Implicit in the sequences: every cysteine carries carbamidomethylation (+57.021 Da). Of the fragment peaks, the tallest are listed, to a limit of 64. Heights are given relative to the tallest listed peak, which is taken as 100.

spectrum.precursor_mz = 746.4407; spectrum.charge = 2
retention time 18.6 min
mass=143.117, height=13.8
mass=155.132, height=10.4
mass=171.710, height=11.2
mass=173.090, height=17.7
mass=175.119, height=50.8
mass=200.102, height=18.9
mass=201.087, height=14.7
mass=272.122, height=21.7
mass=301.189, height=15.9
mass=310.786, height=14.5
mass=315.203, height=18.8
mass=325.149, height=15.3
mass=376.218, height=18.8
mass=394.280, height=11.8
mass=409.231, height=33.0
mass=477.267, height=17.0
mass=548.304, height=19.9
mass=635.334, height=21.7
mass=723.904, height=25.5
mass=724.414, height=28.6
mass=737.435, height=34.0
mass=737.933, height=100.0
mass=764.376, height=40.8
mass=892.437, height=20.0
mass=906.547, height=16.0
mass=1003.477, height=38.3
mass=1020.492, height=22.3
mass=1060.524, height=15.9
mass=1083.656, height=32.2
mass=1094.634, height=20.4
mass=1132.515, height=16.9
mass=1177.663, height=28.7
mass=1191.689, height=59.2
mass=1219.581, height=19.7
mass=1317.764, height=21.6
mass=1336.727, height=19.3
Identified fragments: b2 (173.090), y1 (175.119), b3 (301.189), y6-NH3^2+ (376.218), precursor-H2O^2+ (737.435), precursor-NH3^2+ (737.933), y9 (1094.634), y10 (1191.689), b12 (1317.764)
Top hit: TAKPKPTKKAEHR
Match confidence: strong, 90%
Chemical formula: C65H114N22O18
Monoisotopic mass: 1490.8681 Da
Precursor mass error: -0.9 ppm
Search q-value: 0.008
Taxon: Homo sapiens
Neutral mass: 1490.867 Da
Order not fixed by the main ion series: T1-A2, K5-H12
Probable co-eluting peptide: EAAAQQQESATTQK [z=2] - b2 (201.087), b3 (272.122), y4 (477.267), y5 (548.304), y6 (635.334), y7 (764.376), y8 (892.437), y9 (1020.492), y11 (1219.581)

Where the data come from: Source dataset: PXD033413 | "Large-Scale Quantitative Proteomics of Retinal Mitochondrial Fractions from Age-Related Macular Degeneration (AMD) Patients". Taxon: Homo sapiens. Recorded for this sample: material: retinal pigment epithelium, organelle-enriched fraction; clinical group: early AMD (Minnesota Grading System stage 2). The protease here was trypsin. MS used: Orbitrap Fusion Lumos.